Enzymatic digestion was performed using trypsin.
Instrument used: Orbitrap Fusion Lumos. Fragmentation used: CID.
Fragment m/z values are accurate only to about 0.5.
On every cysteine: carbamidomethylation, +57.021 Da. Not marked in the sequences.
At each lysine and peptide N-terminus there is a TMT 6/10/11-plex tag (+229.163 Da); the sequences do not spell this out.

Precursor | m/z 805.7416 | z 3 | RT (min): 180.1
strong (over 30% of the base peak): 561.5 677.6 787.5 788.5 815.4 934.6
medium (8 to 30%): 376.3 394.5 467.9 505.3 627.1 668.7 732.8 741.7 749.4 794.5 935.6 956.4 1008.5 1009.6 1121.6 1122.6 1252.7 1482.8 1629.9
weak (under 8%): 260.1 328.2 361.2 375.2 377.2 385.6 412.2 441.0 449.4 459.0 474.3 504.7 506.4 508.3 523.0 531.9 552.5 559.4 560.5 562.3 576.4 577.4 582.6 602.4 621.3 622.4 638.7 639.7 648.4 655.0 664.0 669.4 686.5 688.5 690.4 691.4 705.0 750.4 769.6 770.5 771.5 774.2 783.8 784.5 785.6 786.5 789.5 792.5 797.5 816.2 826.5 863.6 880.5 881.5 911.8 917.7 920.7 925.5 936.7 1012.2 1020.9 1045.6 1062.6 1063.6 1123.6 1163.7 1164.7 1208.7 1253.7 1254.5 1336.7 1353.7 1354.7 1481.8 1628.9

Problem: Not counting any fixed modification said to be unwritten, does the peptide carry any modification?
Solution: The answer is no.

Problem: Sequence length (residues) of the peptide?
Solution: 16 residues in total.

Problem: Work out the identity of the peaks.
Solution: 376.3 -> y_1, 505.3 -> y_2, 576.4 -> y_3, 690.4 -> y_4, 787.5 -> y_5, 394.5 -> y_5^2, 934.6 -> y_6, 467.9 -> y_6^2, 1062.6 -> y_7, 1163.7 -> y_8, 582.6 -> y_8^2, 474.3 -> b_2, 621.3 -> b_3, 749.4 -> b_4, 880.5 -> b_5, 1008.5 -> b_6, 1121.6 -> b_7, 561.5 -> b_7^2, 1252.7 -> b_8, 627.1 -> b_8^2, 1353.7 -> b_9, 677.6 -> b_9^2, 1481.8 -> b_10, 741.7 -> b_10^2, 1628.9 -> b_11, 815.4 -> b_11^2, 956.4 -> b_14^2, 377.2 -> y_1 M+1, 506.4 -> y_2 M+1, 577.4 -> y_3 M+1, 691.4 -> y_4 M+1, 750.4 -> b_4 M+1, 788.5 -> y_5 M+1, 935.6 -> y_6 M+1, 1009.6 -> b_6 M+1, 1122.6 -> b_7 M+1, 1253.7 -> b_8 M+1, 1354.7 -> b_9 M+1

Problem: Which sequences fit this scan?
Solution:
  EDFQMQLMTQFPNAEK: 0.99

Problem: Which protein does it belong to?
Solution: Dedicator of cytokinesis protein 2 (DOCK2, Q92608), residues 1372 to 1387.

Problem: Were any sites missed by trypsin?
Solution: The peptide contains none.

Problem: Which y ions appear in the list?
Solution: y1, y2, y3, y4, y5, y6, y7 and y8.

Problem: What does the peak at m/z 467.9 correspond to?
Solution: You are looking at y_6^2 at m/z 467.9, which corresponds to the last 6 residues (FPNAEK), charge 2+.